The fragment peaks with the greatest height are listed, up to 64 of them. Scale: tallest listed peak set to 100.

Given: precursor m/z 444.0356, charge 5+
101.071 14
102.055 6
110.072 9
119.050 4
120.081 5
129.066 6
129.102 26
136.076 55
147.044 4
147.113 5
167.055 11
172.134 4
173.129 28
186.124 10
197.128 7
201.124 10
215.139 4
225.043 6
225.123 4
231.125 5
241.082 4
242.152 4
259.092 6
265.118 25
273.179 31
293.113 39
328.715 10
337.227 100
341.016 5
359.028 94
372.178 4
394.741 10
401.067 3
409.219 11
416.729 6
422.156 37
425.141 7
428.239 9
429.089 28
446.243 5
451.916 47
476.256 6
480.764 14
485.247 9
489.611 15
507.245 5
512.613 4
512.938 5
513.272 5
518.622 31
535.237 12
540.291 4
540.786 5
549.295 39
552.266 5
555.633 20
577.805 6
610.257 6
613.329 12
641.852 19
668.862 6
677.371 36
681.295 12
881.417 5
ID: YEELQSLAGKHGDDLRRTK (confidence 0.99)
Mods: none; Molecular formula: C94H154N30O32; Calculated mass: 2215.1345 Da; Precursor error: +3.2 ppm; Cleavages seen: 12 of 18; Precursor neutral mass: 2215.142 Da
Fragment matches:
- 147.113: y1
- 337.227: y5^2
- 394.741: y6^2
- 480.764: y8^2
- 549.295: y9^2
- 641.852: y11^2
- 428.239: y11^3
- 677.371: y12^2
- 451.916: y12^3
- 489.611: y13^3
- 518.622: y14^3
- 293.113: b2
- 422.156: b3
- 535.237: b4
- 129.102: y1-18
- 328.715: y5-17^2
- 540.291: y9-18^2
- 540.786: y9-17^2
- 668.862: y12-17^2
- 265.118: a2
- 507.245: a4
- 129.066: AG internal
- 173.129: SL-28 internal
- 186.124: GK internal
- 201.124: SL internal
- 241.082: EE-18 internal
- 242.152: LQ internal
- 259.092: EE internal
- 372.178: EEL internal
- 425.141: HGDD internal
- 101.071: imm. Q
- 102.055: imm. E
- 110.072: imm. H
- 136.076: imm. Y

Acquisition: Sample source (organism): Homo sapiens. The sample: method: Q Exactive, LC-MS/MS. Digest: trypsin. Fragmentation by HCD.